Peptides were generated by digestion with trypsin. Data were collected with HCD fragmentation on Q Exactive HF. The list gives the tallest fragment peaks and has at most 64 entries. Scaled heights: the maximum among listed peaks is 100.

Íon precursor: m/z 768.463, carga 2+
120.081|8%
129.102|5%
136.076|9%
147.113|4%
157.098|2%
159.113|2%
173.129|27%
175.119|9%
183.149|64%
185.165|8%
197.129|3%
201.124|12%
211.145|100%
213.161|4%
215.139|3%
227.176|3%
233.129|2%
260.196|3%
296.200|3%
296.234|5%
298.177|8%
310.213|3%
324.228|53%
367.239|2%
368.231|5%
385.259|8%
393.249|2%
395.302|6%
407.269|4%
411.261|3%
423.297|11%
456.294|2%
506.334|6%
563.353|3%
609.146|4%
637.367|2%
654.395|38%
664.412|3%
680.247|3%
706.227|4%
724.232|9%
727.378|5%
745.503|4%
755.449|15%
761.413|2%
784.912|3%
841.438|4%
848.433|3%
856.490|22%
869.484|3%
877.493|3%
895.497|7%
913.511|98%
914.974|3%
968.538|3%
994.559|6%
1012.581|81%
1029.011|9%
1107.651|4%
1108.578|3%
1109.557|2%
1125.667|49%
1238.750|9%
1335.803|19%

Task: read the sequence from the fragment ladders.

Neutral precursor mass: 1534.911 Da, from m/z 768.463 at charge 2+.

The y series goes from the C-terminus, and its starting value is water plus a proton (19.018):
y1 175.119: +156.101 = R
y3 385.259: +210.140 = a gap that may be L/I + P (this step gives no order)
y4 456.294: +71.035 = A
y6 654.395: +198.101 = a gap that may be P + T (this step gives no order)
y7 755.449: +101.054 = T
y8 856.490: +101.041 = T
y9 913.511: +57.021 = G
y10 1012.581: +99.070 = V
y11 1125.667: +113.086 = L/I
y12 1238.750: +113.083 = L/I
y13 1335.803: +97.053 = P
MH+ minus the last y ion: 200.12 = a gap that may be L/I + S, or T + V (this step gives no order)

Beginning at a proton (1.007), read the b ions from the N-terminus:
b2 201.124: +200.117 = a gap that may be L/I + S, or T + V (this step gives no order)
b3 298.177: +97.053 = P
b4 411.261: +113.084 = L/I

Putting the steps together: [gap 200.117]PLLVGTT[gap 198.101]A[gap 210.140]R. This is not a full sequence. L stands for leucine or isoleucine, which have the same mass.

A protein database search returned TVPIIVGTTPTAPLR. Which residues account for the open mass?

TV accounts for the 200.117 gap (calc. 200.116).
PT accounts for the 198.101 gap (calc. 198.100).
PL accounts for the 210.140 gap (calc. 210.137).
Calculated mass 1534.908 Da; observed 1534.911 Da.

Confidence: confident
Peak labels:
* 129.102 = int VG-CO
* 157.098 = int VG
* 173.129 = a2+
* 175.119 = y1+
* 183.149 = int PI-CO
* 185.165 = int IV-CO
* 197.129 = int VP
* 201.124 = b2+
* 211.145 = int PI
* 213.161 = int IV
* 227.176 = int II
* 298.177 = b3+
* 310.213 = int VPI
* 324.228 = int PII
* 368.231 = y3-NH3+
* 385.259 = y3+
* 393.249 = b4-H2O+
* 411.261 = b4+
* 423.297 = int VPII
* 456.294 = y4+
* 506.334 = b5-H2O+
* 637.367 = y6-NH3+
* 654.395 = y6+
* 755.449 = y7+
* 856.490 = y8+
* 895.497 = y9-H2O+
* 913.511 = y9+
* 1012.581 = y10+
* 1107.651 = y11-H2O+
* 1125.667 = y11+
* 1238.750 = y12+
* 1335.803 = y13+